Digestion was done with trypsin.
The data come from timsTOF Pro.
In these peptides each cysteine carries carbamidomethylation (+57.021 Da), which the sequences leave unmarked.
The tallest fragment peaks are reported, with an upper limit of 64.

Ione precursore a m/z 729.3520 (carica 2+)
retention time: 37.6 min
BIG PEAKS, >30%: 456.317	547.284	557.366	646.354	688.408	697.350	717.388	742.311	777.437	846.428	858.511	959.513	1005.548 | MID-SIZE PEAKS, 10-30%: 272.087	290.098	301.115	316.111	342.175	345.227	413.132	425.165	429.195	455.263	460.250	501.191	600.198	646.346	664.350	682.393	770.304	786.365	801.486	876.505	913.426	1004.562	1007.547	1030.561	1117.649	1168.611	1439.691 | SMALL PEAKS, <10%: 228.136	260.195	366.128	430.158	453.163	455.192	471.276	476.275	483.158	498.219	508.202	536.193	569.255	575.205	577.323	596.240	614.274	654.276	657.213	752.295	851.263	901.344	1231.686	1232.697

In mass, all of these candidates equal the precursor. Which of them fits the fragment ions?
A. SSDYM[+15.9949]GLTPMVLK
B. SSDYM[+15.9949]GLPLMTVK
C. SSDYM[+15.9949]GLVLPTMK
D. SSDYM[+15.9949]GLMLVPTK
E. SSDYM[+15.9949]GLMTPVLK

Candidate E. Count of matched b and y ions: 11 for A, 10 for B, 10 for C, 12 for D and 14 for E.

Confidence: near certain
Peak assignments: 260.195 [y2] | 456.317 [y4] | 557.366 [y5] | 688.408 [y6] | 801.486 [y7] | 858.511 [y8] | 1005.548 [y9] | 1168.611 [y10] | 290.098 [b3] | 453.163 [b4] | 600.198 [b5] | 657.213 [b6] | 770.304 [b7] | 901.344 [b8] | 272.087 [b3-H2O] | 752.295 [b7-H2O] | 425.165 [a4] | 742.311 [a7] | 697.350 [prec-CH4SO²⁺] | 366.128 [internal SDY] | 483.158 [internal DYM[+15.9949]G]
Looks chimeric with: NINIQVISTSEIK, 2+, precursor 729.91. Ions: 228.136 [b2] | 342.175 [b3] | 455.263 [b4] | 476.275 [y4] | 577.323 [y5] | 664.350 [y6] | 682.393 [b6] | 777.437 [y7] | 876.505 [y8] | 1004.562 [y9] | 1117.649 [y10] | 1231.686 [y11]